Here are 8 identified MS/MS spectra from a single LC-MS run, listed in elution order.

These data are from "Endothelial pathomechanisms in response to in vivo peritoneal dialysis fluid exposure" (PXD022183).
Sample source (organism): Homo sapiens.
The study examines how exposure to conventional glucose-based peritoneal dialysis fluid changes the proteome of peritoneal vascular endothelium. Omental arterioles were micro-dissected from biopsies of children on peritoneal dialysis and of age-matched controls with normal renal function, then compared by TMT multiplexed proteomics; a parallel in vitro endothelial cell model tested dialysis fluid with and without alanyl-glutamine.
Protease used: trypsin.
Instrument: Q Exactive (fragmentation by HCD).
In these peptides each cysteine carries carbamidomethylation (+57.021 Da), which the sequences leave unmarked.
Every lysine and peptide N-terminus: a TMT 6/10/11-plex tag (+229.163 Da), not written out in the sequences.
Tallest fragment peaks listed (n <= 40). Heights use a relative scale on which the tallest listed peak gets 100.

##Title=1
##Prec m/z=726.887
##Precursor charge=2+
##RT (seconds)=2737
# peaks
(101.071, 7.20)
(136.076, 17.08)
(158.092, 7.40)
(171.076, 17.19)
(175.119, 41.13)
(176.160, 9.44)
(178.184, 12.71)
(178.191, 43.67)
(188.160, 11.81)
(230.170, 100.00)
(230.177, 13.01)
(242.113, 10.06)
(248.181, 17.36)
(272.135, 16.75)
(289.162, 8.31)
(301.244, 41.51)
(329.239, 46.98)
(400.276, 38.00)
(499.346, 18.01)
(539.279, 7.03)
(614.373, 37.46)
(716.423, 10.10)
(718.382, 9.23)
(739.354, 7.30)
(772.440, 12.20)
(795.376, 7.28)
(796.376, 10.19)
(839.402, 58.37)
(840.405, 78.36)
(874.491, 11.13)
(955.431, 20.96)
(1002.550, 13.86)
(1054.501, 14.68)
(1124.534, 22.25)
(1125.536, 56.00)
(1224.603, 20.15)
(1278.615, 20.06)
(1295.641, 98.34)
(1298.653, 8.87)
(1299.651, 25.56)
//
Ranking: {"VAVDTGTQYNR": "99%"}
Fragment ions: y1 at 175.119 | y2 at 289.162 | y7 at 839.402 | y10 at 1124.534 | b1 at 329.239 | b2 at 400.276 | b3 at 499.346 | b4 at 614.373 | b6 at 772.440 | y1-NH3 at 158.092 | y2-NH3 at 272.135 | a1 at 301.244 | imm Q at 101.071 | imm Y at 136.076 | tag ion at 230.170

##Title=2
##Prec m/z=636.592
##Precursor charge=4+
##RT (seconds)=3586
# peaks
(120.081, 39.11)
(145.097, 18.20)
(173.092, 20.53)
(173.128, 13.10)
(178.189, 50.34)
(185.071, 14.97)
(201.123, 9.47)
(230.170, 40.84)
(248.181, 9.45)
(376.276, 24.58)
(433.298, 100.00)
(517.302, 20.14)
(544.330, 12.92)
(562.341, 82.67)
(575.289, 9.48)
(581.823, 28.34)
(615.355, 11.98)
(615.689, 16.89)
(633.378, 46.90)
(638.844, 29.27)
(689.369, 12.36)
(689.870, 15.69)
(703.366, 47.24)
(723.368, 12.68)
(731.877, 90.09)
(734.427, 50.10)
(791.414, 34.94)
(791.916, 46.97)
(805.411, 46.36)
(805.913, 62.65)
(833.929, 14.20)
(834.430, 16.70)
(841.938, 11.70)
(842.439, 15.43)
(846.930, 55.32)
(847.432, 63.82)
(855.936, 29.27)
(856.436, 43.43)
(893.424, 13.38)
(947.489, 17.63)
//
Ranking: {"SEETKENEGFTVTAEGK": "99%"}
Fragment ions: y1 at 376.276 | y2 at 433.298 | y3 at 562.341 | y4 at 633.378 | y5 at 734.427 | b3 at 575.289 | b5 2+ at 517.302 | b6 2+ at 581.823 | b7 2+ at 638.844 | b8 2+ at 703.366 | b9 2+ at 731.877 | b10 2+ at 805.411 | b11 2+ at 855.936 | y3-H2O at 544.330 | b9-NH3 2+ at 723.368 | b11-H2O 2+ at 846.930 | internal-TA-CO at 145.097 | internal-TA at 173.092 | internal-TV-CO at 173.128 | internal-TV at 201.123 | imm F at 120.081 | tag ion at 230.170 | b10 2+ isotope at 805.913 | b11-H2O 2+ isotope at 847.432 | b11 2+ isotope at 856.436

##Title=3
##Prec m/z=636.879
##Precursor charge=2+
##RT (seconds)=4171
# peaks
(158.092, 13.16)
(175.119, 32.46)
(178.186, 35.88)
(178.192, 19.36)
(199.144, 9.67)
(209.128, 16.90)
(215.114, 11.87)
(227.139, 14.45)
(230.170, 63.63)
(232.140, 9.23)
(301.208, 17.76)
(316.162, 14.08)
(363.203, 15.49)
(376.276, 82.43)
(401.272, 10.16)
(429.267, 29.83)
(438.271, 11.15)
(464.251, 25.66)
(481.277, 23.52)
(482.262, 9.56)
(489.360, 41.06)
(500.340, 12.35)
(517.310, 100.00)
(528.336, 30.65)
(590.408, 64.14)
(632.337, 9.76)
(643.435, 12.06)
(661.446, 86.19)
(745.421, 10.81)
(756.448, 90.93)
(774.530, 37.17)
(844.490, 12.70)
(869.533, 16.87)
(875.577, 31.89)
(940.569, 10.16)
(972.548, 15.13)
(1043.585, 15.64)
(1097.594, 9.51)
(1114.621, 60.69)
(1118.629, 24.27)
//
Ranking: {"AQVIDIATGR": "99%"}
Fragment ions: y1 at 175.119 | y2 at 232.140 | y5 at 517.310 | y6 at 632.337 | y7 at 745.421 | y8 at 844.490 | y9 at 972.548 | b1 at 301.208 | b2 at 429.267 | b3 at 528.336 | b5 at 756.448 | b6 at 869.533 | b7 at 940.569 | y1-NH3 at 158.092 | y2-NH3 at 215.114 | y3-NH3 at 316.162 | a2 at 401.272 | a3 at 500.340 | tag ion at 230.170

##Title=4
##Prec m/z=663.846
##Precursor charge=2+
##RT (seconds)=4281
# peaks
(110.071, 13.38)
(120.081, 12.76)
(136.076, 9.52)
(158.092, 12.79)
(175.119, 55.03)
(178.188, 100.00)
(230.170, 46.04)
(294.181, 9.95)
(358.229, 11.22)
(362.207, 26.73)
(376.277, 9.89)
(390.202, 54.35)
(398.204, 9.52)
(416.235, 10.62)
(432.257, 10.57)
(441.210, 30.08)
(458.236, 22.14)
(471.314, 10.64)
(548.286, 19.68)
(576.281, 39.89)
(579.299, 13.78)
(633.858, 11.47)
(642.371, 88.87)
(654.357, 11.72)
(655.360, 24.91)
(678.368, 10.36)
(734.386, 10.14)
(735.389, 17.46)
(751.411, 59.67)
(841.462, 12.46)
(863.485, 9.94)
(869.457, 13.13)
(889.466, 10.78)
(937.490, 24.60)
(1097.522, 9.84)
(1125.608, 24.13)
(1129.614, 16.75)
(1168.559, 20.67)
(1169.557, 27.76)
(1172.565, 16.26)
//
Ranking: {"CWPPVPGER": "99%"}
Fragment ions: y1 at 175.119 | y4 at 458.236 | y6 at 654.357 | y7 at 751.411 | y8 at 937.490 | b1 at 390.202 | b2 at 576.281 | b5 at 869.457 | y1-NH3 at 158.092 | y4-NH3 at 441.210 | y7-NH3 at 734.386 | a1 at 362.207 | a2 at 548.286 | a5 at 841.462 | internal-PPV at 294.181 | tag ion at 230.170

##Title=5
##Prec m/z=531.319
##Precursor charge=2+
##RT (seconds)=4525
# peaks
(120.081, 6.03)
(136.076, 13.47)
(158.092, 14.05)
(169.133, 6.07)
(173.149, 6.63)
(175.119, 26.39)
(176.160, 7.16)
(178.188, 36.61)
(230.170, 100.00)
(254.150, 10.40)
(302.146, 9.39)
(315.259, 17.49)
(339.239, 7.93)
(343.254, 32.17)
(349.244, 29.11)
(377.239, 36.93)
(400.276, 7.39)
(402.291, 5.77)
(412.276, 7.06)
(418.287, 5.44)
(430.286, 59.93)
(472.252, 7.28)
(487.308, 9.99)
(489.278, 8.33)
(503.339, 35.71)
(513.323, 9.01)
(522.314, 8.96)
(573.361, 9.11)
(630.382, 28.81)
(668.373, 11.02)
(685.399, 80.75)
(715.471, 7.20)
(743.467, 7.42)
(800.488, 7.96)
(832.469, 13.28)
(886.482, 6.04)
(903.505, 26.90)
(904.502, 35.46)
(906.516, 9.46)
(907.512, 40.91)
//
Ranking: {"FPVGLGSR": "99%"}
Fragment ions: y1 at 175.119 | y5 at 489.278 | y7 at 685.399 | b1 at 377.239 | b3 at 573.361 | b4 at 630.382 | b5 at 743.467 | b6 at 800.488 | y1-NH3 at 158.092 | y3-NH3 at 302.146 | y5-NH3 at 472.252 | y7-NH3 at 668.373 | a1 at 349.244 | a5 at 715.471 | precursor-H2O 2+ at 522.314 | internal-PVG at 254.150 | imm F at 120.081 | tag ion at 230.170

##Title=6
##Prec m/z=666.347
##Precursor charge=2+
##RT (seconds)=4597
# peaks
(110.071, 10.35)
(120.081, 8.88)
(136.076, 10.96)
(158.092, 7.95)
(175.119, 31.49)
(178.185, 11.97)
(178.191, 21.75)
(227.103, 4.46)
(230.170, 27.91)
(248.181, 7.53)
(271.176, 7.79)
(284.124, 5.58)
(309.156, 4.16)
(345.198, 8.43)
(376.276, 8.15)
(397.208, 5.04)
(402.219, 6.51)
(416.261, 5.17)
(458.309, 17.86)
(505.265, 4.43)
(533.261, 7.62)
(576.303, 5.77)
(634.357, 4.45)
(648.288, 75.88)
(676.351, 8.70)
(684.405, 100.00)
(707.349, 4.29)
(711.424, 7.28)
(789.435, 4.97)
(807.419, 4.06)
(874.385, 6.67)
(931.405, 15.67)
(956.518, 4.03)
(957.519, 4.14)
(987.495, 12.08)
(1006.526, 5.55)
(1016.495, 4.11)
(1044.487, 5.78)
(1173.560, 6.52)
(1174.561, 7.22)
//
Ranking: {"DGMDPEGLLR": "99%"}
Fragment ions: y1 at 175.119 | y4 at 458.309 | y6 at 684.405 | y9 at 987.495 | b1 at 345.198 | b2 at 402.219 | b3 at 533.261 | b4 at 648.288 | b6 at 874.385 | b7 at 931.405 | b8 at 1044.487 | y1-NH3 at 158.092 | y2-NH3 at 271.176 | a3 at 505.265 | a8 at 1016.495 | internal-PE at 227.103 | internal-PEG at 284.124 | internal-PEGL at 397.208 | tag ion at 230.170

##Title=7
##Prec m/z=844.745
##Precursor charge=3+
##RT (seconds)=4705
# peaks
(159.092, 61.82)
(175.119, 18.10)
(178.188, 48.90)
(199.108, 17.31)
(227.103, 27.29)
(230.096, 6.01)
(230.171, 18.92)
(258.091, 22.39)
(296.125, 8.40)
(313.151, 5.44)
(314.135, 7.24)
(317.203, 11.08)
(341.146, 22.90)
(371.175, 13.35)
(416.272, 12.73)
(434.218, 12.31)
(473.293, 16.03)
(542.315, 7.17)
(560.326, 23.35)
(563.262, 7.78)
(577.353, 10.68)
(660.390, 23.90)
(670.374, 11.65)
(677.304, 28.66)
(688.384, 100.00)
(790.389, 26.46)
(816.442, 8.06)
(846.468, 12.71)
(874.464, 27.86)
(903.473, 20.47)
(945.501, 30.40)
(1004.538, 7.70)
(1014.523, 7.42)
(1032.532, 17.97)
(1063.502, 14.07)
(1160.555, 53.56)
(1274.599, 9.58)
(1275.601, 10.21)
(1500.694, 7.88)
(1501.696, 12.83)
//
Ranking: {"SVGSQWASPENPCLINECVR": "99%"}
Fragment ions: y1 at 175.119 | y3 at 434.218 | y4 at 563.262 | y5 at 677.304 | y6 at 790.389 | y7 at 903.473 | y8 at 1063.502 | y9 at 1160.555 | y10 at 1274.599 | y12 at 1500.694 | b1 at 317.203 | b2 at 416.272 | b3 at 473.293 | b4 at 560.326 | b5 at 688.384 | b6 at 874.464 | b7 at 945.501 | b8 at 1032.532 | b4-H2O at 542.315 | b5-H2O at 670.374 | b8-H2O at 1014.523 | a5 at 660.390 | a6 at 846.468 | a8 at 1004.538 | internal-PE-CO at 199.108 | internal-PE at 227.103 | internal-PC-CO at 230.096 | internal-PC at 258.091 | internal-SPE-H2O at 296.125 | internal-SPE at 314.135 | internal-PEN at 341.146 | internal-PCL at 371.175 | imm W at 159.092 | tag ion at 230.171 | y10 isotope at 1275.601 | y12 isotope at 1501.696

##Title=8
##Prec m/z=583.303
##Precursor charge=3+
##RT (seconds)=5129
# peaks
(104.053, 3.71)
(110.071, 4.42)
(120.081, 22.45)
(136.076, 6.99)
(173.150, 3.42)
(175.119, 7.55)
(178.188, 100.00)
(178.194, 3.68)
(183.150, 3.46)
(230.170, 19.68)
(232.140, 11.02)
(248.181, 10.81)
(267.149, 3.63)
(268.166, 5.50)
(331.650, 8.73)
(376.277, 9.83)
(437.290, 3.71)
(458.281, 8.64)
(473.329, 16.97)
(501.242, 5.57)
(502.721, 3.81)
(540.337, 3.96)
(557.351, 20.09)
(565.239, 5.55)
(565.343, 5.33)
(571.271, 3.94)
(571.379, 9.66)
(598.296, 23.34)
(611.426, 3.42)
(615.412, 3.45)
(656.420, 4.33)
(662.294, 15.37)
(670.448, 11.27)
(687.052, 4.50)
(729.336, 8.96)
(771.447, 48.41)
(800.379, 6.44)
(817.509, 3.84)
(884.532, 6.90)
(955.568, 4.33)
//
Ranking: {"EVVVDLAMPM[Oxidation]ADGR": "99%"}
Fragment ions: y1 at 175.119 | y2 at 232.140 | y5 at 565.239 | y6 at 662.294 | y6 2+ at 331.650 | b2 at 458.281 | b3 at 557.351 | b4 at 656.420 | b5 at 771.447 | b6 at 884.532 | b7 at 955.568 | y5-CH4SO at 501.242 | y6-CH4SO at 598.296 | y7-CH4SO at 729.336 | y8-CH4SO at 800.379 | imm M at 104.053 | tag ion at 230.170